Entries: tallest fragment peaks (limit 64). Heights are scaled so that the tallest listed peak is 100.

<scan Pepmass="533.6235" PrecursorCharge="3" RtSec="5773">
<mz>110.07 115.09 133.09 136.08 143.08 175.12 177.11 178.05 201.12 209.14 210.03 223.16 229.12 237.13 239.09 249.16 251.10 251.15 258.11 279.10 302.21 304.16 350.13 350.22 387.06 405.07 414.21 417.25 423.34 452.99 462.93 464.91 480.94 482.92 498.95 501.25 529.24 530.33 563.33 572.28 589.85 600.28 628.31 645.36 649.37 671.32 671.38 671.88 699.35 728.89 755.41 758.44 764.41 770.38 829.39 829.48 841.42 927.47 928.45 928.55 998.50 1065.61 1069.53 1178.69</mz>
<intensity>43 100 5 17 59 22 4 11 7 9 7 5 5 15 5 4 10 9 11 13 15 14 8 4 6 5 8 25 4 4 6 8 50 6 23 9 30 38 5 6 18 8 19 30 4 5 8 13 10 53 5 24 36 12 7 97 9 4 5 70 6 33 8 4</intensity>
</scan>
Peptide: AADYLHVALDLLER (high)
Formula: C72H115N19O22
Calculated mass: 1597.8464 Da
Mass error: +1.4 ppm
Share of listed intensity explained: 78%
Protein match: Myeloperoxidase (MPO, P05164)
Peak labels: 175.12: y1, 304.16: y2, 417.25: y3, 530.33: y4, 645.36: y5, 758.44: y6, 829.48: y7, 928.55: y8, 1065.61: y9, 1178.69: y10, 589.85: y10 2+, 671.38: y11 2+, 728.89: y12 2+, 764.41: y13 2+, 143.08: b2, 258.11: b3, 671.32: b6, 770.38: b7, 841.42: b8, 1069.53: b10, 755.41: y13-H2O 2+, 115.09: a2, 201.12: internal LD-CO, 209.14: internal HV-CO, 223.16: internal LH-CO, 229.12: internal LD, 237.13: internal HV, 251.10: internal DY-CO, 251.15: internal LH, 279.10: internal DY, 350.13: internal ADY, 350.22: internal LHV, 414.21: internal YLH, 529.24: internal DYLH, 110.07: imm H, 136.08: imm Y, 671.88: y11 2+ M+1

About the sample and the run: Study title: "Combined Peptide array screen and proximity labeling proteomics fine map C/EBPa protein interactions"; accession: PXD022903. Origin (species): Homo sapiens. Sample conditions: strain: NB4; material: cells; extract: neutravidin pulldown of biotinylated proteins; method: BioID, label-free DDA, Q Exactive HF-X. Protease for the digest: trypsin. Dissociation method: HCD.